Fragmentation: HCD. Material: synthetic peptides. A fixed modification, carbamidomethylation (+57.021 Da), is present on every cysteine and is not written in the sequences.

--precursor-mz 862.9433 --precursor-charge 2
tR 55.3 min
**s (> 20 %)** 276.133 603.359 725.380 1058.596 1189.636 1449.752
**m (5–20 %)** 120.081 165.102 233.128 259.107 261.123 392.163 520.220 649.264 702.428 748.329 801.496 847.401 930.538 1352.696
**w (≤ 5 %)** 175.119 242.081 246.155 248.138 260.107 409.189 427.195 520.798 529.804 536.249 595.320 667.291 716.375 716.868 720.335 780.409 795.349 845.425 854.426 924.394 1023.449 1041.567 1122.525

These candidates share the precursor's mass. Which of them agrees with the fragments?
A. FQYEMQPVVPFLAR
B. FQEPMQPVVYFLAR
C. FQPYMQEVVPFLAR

The answer is C.

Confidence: 0.99
Labelled peaks:
175.119	y1
246.155	y2
603.359	y5
702.428	y6
801.496	y7
930.538	y8
1058.596	y9
529.804	y9²⁺
1189.636	y10
595.320	y10²⁺
1352.696	y11
1449.752	y12
725.380	y12²⁺
276.133	b2
536.249	b4
667.291	b5
795.349	b6
924.394	b7
1023.449	b8
1122.525	b9
1041.567	y9-NH3
520.798	y9-H2O²⁺
716.375	y12-H2O²⁺
716.868	y12-NH3²⁺
780.409	y13-H2O²⁺
259.107	b2-NH3
248.138	a2
854.426	precursor-NH3²⁺
233.128	internal PY-CO
260.107	internal MQ
261.123	internal PY
392.163	internal PYM
520.220	internal QPYM
649.264	internal PYMQE
748.329	internal PYMQEV
120.081	imm F